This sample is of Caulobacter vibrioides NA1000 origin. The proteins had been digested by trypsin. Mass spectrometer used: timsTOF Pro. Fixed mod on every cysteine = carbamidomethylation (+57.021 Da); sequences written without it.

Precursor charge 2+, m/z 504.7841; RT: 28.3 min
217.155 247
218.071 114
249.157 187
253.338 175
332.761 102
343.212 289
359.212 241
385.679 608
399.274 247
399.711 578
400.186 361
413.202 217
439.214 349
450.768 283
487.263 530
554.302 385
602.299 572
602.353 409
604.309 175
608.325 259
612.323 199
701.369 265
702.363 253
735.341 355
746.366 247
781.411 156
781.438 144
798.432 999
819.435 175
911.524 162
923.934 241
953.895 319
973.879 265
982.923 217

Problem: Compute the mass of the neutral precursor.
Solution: 1007.554 Da, found by subtracting 1.00728 from the m/z and multiplying the difference by 2.

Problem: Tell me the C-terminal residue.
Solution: That is arginine (R).

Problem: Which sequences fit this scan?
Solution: PLPVQMAPR
Conf.: very strong
Other candidates: n/a

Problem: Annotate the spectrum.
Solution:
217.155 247 ?
218.071 114 ?
249.157 187 ?
253.338 175 ?
332.761 102 ?
343.212 289 y3+
359.212 241 ?
385.679 608 ?
399.274 247 ?
399.711 578 y7++
400.186 361 ?
413.202 217 ?
439.214 349 ?
450.768 283 ?
487.263 530 ?
554.302 385 ?
602.299 572 y5+
602.353 409 ?
604.309 175 ?
608.325 259 ?
612.323 199 ?
701.369 265 y6+
702.363 253 ?
735.341 355 ?
746.366 247 ?
781.411 156 y7-NH3+
781.438 144 ?
798.432 999 y7+
819.435 175 ?
911.524 162 y8+
923.934 241 ?
953.895 319 ?
973.879 265 ?
982.923 217 ?

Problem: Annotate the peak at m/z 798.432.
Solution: m/z 798.432, ion y7+, the last 7 residues (PVQMAPR), charge 1+.

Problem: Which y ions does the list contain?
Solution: y3, y5, y6, y7 and y8.